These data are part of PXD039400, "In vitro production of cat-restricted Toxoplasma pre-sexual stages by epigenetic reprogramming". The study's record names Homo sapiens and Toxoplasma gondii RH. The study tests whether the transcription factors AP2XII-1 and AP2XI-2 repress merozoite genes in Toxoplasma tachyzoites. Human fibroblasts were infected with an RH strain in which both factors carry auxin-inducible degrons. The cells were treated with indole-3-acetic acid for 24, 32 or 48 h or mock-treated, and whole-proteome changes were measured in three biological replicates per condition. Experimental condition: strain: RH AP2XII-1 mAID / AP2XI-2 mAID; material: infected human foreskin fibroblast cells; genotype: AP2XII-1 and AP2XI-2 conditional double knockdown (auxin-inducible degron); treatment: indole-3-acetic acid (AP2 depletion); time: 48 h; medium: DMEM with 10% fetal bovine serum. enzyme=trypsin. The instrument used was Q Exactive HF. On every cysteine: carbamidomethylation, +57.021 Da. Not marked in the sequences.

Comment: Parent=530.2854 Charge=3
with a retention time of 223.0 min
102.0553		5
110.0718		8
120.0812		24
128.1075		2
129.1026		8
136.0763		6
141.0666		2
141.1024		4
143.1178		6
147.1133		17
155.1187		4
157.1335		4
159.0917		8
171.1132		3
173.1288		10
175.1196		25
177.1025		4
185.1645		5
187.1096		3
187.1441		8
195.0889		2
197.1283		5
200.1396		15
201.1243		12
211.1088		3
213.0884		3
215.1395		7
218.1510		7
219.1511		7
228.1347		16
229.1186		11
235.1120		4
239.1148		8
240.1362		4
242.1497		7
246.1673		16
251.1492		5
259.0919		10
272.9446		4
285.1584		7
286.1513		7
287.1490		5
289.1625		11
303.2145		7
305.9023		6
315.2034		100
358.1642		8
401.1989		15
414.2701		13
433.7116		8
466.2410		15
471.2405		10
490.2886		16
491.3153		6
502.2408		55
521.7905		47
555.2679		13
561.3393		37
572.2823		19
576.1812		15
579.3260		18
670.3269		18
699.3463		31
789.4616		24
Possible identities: {"NLGWTVEEVFVPAK": "99%"}
PTMs: none
Molecular formula: C75H113N17O21
Calculated mass: 1587.8297 Da
Precursor mass error: +2.9 ppm
Matched intensity: 41%
Protein: Eukaryotic translation initiation factor 3 subunit K (BN1205_072805, A0A125YTI3)
Protein positions: 186-199
Protein's organism: Toxoplasma gondii
Observed mass: 1587.834 Da
Annotated peaks:
102.0553	imm. E
120.0812	imm. F
129.1026	y1-H2O
147.1133	y1
159.0917	imm. W
200.1396	a2
201.1243	y2-NH3
211.1088	b2-NH3
218.1510	y2
228.1347	b2
285.1584	b3
315.2034	y3
358.1642	int VEE
414.2701	y4
471.2405	b4
561.3393	y5
572.2823	b5
789.4616	y7